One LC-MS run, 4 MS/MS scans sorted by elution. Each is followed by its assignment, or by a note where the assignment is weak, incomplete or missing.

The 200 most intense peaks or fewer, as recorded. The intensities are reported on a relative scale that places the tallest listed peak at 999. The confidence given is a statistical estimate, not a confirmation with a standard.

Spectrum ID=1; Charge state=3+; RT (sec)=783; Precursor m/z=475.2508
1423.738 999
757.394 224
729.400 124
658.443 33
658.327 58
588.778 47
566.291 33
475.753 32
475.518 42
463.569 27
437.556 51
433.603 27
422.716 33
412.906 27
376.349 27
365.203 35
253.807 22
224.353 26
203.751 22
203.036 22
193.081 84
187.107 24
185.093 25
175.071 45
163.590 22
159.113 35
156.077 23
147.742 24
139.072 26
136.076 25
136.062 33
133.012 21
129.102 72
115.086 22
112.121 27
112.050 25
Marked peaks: nothing assigned
Best match: unknown

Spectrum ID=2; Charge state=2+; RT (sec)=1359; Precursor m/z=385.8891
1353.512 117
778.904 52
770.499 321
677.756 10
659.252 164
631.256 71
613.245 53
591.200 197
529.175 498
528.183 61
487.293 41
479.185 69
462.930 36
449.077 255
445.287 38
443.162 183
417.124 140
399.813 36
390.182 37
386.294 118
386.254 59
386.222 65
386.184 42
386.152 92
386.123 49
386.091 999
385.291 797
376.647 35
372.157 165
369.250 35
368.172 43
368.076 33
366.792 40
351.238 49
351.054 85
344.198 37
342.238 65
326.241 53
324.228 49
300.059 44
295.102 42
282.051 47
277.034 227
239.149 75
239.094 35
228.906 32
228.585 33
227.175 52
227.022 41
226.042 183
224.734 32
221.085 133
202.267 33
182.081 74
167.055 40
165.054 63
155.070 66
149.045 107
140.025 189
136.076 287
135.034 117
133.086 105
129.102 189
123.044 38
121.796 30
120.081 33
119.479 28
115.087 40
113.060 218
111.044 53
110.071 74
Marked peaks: nothing assigned
Best match: no reliable match

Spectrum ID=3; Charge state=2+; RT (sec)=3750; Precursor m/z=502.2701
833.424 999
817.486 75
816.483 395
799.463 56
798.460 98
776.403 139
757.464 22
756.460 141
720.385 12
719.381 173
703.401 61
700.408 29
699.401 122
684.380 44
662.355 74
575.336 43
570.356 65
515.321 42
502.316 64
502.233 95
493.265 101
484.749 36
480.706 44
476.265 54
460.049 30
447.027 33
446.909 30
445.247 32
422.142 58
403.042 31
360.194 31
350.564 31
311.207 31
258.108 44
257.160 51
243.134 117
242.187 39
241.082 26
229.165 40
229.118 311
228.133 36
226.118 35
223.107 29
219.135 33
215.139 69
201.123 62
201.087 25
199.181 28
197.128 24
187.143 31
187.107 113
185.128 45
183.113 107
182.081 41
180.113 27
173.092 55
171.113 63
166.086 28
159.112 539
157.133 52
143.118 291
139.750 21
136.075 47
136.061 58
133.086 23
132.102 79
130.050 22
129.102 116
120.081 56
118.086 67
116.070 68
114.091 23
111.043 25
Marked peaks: 833.42 y9, 143.12 a2, 719.38 y7, 776.40 y8, 493.27 prec-H2O 2+, 662.36 y6, 116.07 y1, 171.11 b2, 120.08 imm F, 173.09 y2, 476.27 y4, 684.38 b8, 575.34 y5, 228.13 b3, 360.19 y7 2+, 720.39 y7 isotope
Best match: GLGGGSVRFGP - 99%

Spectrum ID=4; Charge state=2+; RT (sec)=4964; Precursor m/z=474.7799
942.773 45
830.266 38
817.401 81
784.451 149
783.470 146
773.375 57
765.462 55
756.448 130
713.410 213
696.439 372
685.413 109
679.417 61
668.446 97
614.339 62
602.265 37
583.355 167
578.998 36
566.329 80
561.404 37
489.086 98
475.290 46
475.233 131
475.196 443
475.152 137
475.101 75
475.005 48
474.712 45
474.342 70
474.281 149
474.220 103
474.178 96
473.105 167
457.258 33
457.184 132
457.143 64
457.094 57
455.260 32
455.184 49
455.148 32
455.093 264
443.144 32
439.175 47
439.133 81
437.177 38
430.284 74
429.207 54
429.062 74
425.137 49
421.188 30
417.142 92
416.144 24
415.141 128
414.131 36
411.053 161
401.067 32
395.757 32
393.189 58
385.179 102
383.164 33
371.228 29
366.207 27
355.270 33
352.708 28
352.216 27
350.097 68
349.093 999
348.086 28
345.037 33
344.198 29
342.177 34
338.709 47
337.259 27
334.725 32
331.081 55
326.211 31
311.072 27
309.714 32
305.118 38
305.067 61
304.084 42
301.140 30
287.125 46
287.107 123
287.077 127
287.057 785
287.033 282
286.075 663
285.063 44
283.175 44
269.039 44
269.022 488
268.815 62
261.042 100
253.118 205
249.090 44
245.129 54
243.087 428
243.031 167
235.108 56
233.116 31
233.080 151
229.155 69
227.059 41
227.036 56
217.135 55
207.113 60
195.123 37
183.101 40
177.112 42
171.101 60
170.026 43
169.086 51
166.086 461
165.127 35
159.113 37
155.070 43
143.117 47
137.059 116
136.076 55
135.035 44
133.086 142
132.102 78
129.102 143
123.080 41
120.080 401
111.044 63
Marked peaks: 166.09 y1, 120.08 imm F, 696.44 b7, 253.12 y2, 583.36 b6, 783.47 b8, 668.45 a7, 566.33 b6-NH3, 679.42 b7-NH3, 235.11 y2-H2O, 765.46 b8-H2O, 283.18 b6-H2O 2+, 355.27 b3, 337.26 b3-H2O
Best match: KLLGGNISF - 95%

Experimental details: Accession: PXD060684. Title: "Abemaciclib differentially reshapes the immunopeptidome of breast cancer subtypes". Sample species: Homo sapiens. Conditions of this sample: strain: CAMA-1; material: cell line; health: breast adenocarcinoma (HR+); treatment: abemaciclib. Undigested sample; no protease applied. The spectra were recorded on LTQ FT.